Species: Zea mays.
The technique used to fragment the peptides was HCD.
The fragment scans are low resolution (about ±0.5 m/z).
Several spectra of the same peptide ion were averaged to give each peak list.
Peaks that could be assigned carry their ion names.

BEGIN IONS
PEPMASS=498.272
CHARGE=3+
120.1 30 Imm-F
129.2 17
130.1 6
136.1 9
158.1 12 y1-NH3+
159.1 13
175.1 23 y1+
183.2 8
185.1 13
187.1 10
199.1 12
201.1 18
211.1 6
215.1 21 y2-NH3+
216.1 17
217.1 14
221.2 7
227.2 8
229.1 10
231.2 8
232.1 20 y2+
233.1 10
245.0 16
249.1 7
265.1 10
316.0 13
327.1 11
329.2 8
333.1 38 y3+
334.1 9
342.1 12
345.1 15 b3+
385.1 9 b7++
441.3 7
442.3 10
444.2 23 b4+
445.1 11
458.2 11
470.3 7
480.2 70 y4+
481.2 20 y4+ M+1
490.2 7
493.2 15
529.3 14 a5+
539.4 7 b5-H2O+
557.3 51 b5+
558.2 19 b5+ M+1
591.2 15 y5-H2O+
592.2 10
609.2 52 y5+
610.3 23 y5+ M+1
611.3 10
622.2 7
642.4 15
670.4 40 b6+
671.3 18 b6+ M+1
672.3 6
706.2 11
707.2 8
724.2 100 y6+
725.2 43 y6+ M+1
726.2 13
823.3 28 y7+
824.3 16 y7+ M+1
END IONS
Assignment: SKEVLIVDEFTGR
Confidence in the match: high
Not ruled out: nothing close
Modified residues: none | Elemental formula: C66H109N17O22 | Monoisotopic mass: 1491.7933 Da